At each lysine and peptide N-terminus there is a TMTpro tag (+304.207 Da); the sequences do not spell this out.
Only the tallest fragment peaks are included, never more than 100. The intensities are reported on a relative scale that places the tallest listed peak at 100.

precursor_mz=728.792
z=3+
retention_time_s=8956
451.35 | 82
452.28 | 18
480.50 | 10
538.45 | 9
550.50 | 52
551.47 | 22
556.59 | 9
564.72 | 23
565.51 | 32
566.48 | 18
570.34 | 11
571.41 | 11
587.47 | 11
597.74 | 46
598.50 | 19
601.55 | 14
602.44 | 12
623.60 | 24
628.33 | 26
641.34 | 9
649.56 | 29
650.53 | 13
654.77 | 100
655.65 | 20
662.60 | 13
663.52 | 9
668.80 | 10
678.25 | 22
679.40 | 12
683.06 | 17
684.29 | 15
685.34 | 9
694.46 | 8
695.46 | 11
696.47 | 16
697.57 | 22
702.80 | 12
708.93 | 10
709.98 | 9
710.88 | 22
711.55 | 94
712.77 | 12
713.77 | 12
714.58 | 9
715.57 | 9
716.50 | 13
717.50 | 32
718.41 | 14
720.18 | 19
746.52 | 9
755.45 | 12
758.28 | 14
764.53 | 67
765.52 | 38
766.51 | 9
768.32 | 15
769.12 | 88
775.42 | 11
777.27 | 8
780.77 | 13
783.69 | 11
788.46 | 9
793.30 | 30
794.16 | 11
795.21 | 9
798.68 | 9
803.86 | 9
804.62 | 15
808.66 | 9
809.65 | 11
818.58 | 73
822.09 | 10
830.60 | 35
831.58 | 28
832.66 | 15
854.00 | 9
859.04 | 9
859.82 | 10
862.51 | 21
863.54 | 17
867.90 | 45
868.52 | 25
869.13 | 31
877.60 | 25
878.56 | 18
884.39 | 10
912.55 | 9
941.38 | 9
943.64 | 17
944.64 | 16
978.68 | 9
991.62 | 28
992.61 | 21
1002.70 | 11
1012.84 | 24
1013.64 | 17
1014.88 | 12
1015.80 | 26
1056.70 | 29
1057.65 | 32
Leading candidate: ALILDIIHNIDVVK, high
Modifications: only the fixed ones
Bonds covered: 9 of 13
Source protein: Cytoplasmic dynein 2 heavy chain 1 (DYNC2H1, Q8NCM8)
Residues: 1598-1611
Stretches of unproven order: A1-D5
Labelled peaks: 654.77 b9^2+, 451.35 y1, 764.53 y4, 550.50 y2, 597.74 b8^2+, 867.90 b13^2+, 765.52 y4 iso1, 830.60 b5, 649.56 y3, 1056.70 b7, 991.62 y6, 877.60 y5, 551.47 y2 iso1, 697.57 b4-H2O, 992.61 y6 iso1, 452.28 y1 iso1, 878.56 y5 iso1, 943.64 b6, 650.53 y3 iso1, 746.52 y4-H2O

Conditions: The sample comes from Homo sapiens. Sample details: strain: HEK293T; material: cultured cells; extract: AHA-labelled newly synthesized proteins, streptavidin enrichment. The proteins had been digested by trypsin. Data were collected with CID fragmentation on Orbitrap Fusion Lumos. Expect fragment mass errors of up to 0.5 m/z.